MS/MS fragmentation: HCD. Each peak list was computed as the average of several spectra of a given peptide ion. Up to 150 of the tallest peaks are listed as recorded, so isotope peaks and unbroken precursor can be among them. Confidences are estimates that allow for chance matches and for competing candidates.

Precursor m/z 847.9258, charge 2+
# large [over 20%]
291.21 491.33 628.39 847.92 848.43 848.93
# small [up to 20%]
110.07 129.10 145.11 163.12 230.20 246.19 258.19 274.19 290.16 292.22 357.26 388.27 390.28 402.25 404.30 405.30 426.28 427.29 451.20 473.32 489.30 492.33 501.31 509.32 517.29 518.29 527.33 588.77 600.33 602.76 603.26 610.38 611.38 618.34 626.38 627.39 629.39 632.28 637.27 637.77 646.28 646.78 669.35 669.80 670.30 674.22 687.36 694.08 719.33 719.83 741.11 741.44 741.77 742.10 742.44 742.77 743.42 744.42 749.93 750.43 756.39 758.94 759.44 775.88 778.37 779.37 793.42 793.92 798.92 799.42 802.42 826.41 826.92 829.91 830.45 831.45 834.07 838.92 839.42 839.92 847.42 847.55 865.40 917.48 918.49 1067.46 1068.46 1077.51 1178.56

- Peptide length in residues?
  Residue count: 12.

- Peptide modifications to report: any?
  Yes (an iTRAQ 4-plex tag on the N-terminus, carbamidomethylation on C3, carbamidomethylation on C5 and an iTRAQ 4-plex tag on K12).

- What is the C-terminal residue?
  Lysine, symbol K.

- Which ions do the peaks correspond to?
  291.21 is y1, 404.30 is y2, 491.33 is y3, 628.39 is y4, 743.42 is y5, 830.45 is y6, 917.48 is y7, 1077.51 is y8, 1178.56 is y9, 669.80 is y10^2+, 719.33 is y11^2+, 258.19 is b1, 357.26 is b2, 517.29 is b3, 618.34 is b4, 778.37 is b5, 865.40 is b6, 1067.46 is b8, 602.76 is b9^2+, 646.28 is b10^2+, 274.19 is y1-NH3, 473.32 is y3-H2O, 610.38 is y4-H2O, 600.33 is b4-H2O, 637.27 is b10-H2O^2+, 230.20 is a1, 489.30 is a3, 838.92 is parent-H2O^2+, 847.92 is parent^2+, 110.07 is Imm-H, 145.11 is intact tag, 292.22 is y1 isotope, 405.30 is y2 isotope, 492.33 is y3 isotope, 518.29 is b3 isotope, 603.26 is b9^2+ isotope, 611.38 is y4-H2O isotope, 629.39 is y4 isotope, 637.77 is b10-H2O^2+ isotope, 646.78 is b10^2+ isotope, 670.30 is y10^2+ isotope, 719.83 is y11^2+ isotope, 744.42 is y5 isotope, 779.37 is b5 isotope, 831.45 is y6 isotope, 839.42 is parent-H2O^2+ isotope, 839.92 is parent-H2O^2+ 2nd isotope, 848.43 is parent^2+ isotope, 848.93 is parent^2+ 2nd isotope, 918.49 is y7 isotope, 1068.46 is b8 isotope

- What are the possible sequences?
  (+144.10)-IVC(+57.02)TC(+57.02)SSDHSLK(+144.10), confident

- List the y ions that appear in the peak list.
  y1, y2, y3, y4, y5, y6, y7, y8, y9, y10 and y11.

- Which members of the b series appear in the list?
  b1, b2, b3, b4, b5, b6, b8, b9 and b10.

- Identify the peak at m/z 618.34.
  The peak at m/z 618.34 belongs to b4, i.e. the first 4 residues (IVCT), charge 1+.